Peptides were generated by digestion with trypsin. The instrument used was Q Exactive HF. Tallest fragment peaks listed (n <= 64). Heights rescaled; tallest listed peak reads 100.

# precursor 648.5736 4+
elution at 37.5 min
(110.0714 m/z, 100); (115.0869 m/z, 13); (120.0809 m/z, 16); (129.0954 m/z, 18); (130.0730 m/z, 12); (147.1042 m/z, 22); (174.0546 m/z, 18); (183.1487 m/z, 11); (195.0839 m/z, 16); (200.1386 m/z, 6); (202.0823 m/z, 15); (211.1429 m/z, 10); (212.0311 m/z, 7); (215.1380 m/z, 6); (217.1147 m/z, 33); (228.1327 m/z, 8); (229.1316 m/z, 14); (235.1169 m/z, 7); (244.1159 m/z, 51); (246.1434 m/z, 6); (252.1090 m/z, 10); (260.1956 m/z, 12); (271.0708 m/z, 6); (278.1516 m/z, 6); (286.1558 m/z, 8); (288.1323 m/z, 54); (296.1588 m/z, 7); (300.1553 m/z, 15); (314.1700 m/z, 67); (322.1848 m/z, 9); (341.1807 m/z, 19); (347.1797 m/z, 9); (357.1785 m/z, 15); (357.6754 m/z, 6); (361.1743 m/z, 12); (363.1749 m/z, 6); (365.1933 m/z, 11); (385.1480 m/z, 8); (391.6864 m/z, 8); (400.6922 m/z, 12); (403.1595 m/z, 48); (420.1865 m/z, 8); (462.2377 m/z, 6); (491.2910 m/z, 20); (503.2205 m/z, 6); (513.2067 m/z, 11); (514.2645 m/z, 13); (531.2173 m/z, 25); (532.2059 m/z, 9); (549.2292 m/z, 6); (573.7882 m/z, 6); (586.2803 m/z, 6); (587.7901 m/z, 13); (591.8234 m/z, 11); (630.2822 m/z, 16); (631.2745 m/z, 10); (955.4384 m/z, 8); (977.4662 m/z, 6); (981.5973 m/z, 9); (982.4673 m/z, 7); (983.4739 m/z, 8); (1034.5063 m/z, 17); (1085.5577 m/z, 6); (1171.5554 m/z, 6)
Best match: HNLPHNSLNFVFHGGSGSTAQEIK (prob. 90%)
Chemical formula: C114H171N35O35 | Mass error: -0.9 ppm | Intensity explained: 30% | Bond coverage: 11 of 23 | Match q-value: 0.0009 | Source protein: Fructose-bisphosphate aldolase class 2 (fbaA, P0AB72) | Protein positions: 253-276 | Taxon: Escherichia coli | Residues the ladder does not order: H1-N2, L8-N9, V11-F12, G14-E22, I23-K24
Ion assignments: 110.0714 [immonium H], 120.0809 [immonium F], 202.0823 [int(GGS)], 252.1090 [b2], 260.1956 [y2], 286.1558 [y5-NH3++], 300.1553 [b5++], 347.1797 [b3-H2O], 357.1785 [b6++], 365.1933 [b3], 391.6864 [b7-H2O++], 400.6922 [b7++], 462.2377 [b4], 514.2645 [b9++], 586.2803 [y12++], 587.7901 [b10++], 1034.5063 [y11], 1171.5554 [y12]